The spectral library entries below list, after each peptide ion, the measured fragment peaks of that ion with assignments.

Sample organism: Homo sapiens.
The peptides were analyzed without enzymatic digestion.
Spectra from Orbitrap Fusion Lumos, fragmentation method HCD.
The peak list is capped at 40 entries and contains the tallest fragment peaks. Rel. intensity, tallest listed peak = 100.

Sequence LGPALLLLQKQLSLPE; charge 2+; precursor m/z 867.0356
245.113|100 [y2+]
129.102|23
678.455|16 [b7+]
565.371|14 [b6+]
452.286|12 [b5+]
136.076|11
120.081|10
151.083|10
178.262|9
424.291|9 [a5+]
924.587|8
1288.836|7 [b12+]
537.376|7 [a6+]
311.208|7 [a4+]
339.202|6 [b4+]
426.301|6
791.539|6 [b8+]
919.602|6 [b9+]
407.264|6
698.421|6
1488.948|6 [b14+]
444.311|5
650.460|5 [a7+]
282.181|5 [int(PAL)]
226.118|5 [int(GPA)]
826.410|5
811.505|5
1375.872|4 [b13+]
110.071|4
212.103|4
151.093|4
1037.675|3
1175.751|3 [b11+]
245.098|3
680.408|3
168.069|3
186.123|3
1358.866|3
814.473|3 [y7+]
169.133|3
Confidence: very strong

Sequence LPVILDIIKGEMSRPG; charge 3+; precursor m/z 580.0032
412.320|100
561.373|57
394.309|55
714.897|45 [y13++]
733.329|36 [y7+]
542.308|34 [y15+++]
764.430|34 [y14++]
129.102|28
861.423|24 [y8+]
658.355|23 [y12++]
169.133|21
197.128|19
494.305|18
178.263|17
488.301|16
120.081|16
412.284|16
813.457|14 [y15++ isotope]
183.149|13 [a2+]
409.291|13
812.957|12 [y15++]
211.144|10 [b2+]
431.214|10 [y8++]
394.274|9
354.667|9
112.075|9
310.211|9 [b3+]
651.407|9 [b6+]
184.073|8
231.097|8
402.917|8
133.086|8
974.504|8 [y9+]
538.323|7 [int(PVILD)]
288.118|7
455.284|7 [int(ILDI)]
645.191|6
676.305|6 [y6+]
601.810|6 [y11++]
123.080|6
Confidence: very strong